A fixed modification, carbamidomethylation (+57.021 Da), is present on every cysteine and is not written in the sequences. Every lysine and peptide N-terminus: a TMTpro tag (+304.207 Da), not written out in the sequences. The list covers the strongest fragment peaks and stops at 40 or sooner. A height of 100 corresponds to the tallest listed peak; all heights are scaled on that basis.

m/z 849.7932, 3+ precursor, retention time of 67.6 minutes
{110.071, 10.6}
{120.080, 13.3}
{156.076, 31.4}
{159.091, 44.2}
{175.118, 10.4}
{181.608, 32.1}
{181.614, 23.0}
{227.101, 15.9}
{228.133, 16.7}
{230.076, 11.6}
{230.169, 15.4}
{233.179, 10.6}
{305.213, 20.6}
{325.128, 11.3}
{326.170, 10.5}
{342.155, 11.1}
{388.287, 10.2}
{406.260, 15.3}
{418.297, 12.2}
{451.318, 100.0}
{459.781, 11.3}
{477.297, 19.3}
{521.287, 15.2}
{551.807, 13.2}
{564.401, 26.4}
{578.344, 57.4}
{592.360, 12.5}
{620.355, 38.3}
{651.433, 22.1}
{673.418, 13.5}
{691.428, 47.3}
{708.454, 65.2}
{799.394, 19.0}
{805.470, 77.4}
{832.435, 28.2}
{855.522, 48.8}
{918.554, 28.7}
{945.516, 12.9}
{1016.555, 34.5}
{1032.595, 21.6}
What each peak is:
y1 +K	451.318
y2 +L	564.401
y3 +S	651.433
y4 +G	708.454
y5 +F	855.522
b1 +T	406.260
b2 +A	477.297
b3 +T	578.344
b4 +I	691.428
b5 +N	805.470
b6 +L	918.554
b7 +N	1032.595
b4-H2O	673.418
IN internal	228.133
ND internal	230.076
immonium F	120.080
immonium W	159.091
whole tag	305.213
Potential peptides:
1) TATINLNSANDSWFGSLK - very high, 99%
Modifications: only the fixed ones
Molecular formula: C101[13C]14H181N25[15N]4O35
Calculated mass: 2546.3626 Da
Precursor mass error: -1.9 ppm
Protein's organism: Homo sapiens
Peptide ends: one end was not made by the enzyme

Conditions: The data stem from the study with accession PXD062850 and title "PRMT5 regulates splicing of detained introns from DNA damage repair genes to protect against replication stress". Organism: Homo sapiens. Experimental condition: material: Merkel cell carcinoma cells. The digesting enzyme was trypsin. Instrument used: Orbitrap Eclipse. Fragmentation used: HCD.